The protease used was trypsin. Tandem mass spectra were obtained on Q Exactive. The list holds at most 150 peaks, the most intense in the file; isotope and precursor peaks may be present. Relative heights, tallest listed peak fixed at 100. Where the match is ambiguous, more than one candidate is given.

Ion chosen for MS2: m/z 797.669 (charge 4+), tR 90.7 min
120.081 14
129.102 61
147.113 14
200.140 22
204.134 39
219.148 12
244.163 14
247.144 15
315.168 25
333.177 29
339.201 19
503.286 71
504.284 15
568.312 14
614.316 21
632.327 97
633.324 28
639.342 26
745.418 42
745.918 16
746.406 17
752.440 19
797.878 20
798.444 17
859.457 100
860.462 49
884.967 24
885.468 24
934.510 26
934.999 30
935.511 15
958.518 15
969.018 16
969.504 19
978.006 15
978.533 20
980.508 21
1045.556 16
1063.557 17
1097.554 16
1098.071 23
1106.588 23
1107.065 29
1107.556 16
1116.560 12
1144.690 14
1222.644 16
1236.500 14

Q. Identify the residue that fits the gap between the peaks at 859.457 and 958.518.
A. gap=99.061; residue=valine (V); residue mass=99.068

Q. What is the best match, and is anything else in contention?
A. GDKPGLAIGGNIQAPHLEVSTSSVNIEGLEGK (very high, 99%)

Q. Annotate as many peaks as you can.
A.
859.457: y8
632.327: y6
503.286: y5
129.102: y1-H2O
860.462: y8 isotope
745.418: y7
204.134: y2
1107.065: b23-NH3 2+
333.177: y3
934.510: b19 2+
639.342: b7
315.168: y3-H2O
884.967: b18 2+
885.468: b18 2+ isotope
1106.588: b23-H2O 2+
614.316: y6-H2O
980.508: b11
969.504: b20-NH3 2+
752.440: b8
339.201: PGLA internal
1063.557: b22-NH3 2+
969.018: b20-H2O 2+
1045.556: y10
978.006: b20 2+
958.518: y9
504.284: y5 isotope
568.312: b6
147.113: y1

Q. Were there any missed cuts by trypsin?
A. No missed cleavages.

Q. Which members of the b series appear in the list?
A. b6, b7, b8, b11, b18, b19 and b20.

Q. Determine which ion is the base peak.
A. The peak at m/z 859.457 is y8: the last 8 residues (NIEGLEGK), charge 1+.

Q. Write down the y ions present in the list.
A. y1, y2, y3, y5, y6, y7, y8, y9 and y10.